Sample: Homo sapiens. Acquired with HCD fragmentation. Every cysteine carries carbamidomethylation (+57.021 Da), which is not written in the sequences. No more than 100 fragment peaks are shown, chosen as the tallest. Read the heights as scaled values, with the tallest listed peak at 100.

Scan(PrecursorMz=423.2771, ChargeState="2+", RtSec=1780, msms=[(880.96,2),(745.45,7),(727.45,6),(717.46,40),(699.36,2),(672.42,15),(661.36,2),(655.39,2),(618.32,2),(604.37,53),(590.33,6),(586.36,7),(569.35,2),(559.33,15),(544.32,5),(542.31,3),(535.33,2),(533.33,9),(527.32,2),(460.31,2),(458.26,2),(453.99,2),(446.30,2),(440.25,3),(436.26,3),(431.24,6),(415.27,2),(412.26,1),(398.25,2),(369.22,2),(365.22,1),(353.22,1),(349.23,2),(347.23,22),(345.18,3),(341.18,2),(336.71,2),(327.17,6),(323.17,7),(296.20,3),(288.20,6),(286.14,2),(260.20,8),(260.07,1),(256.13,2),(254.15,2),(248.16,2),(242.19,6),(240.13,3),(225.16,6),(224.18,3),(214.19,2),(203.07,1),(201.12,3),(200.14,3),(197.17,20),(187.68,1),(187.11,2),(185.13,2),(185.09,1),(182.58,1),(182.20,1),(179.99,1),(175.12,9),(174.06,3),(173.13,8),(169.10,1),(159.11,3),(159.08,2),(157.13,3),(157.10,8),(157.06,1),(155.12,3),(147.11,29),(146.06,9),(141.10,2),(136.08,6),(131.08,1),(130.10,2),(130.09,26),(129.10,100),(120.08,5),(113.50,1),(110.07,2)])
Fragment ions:
y(1)-H2O	129.10
y(1)-NH3	130.09
y(1)	147.11
a(2)	214.19
b(2)-H2O	224.18
b(2)-NH3	225.16
b(2)	242.19
y(2)	260.20
b(3)-NH3	296.20
int. ASVS	345.18
y(3)	347.23
y(4)	446.30
y(5)	533.33
b(6)	586.36
y(6)	604.37
y(7)	717.46
Sequence: KLASVSLK - confident
Monoisotopic mass: 844.5382 Da | Explained intensity: 56% | From protein: Glutamyl-tRNA(Gln) amidotransferase subunit A, mitochondrial (QRSL1, Q9H0R6) | Location: 520-527 | Species: Homo sapiens | Observed mass: 844.540 Da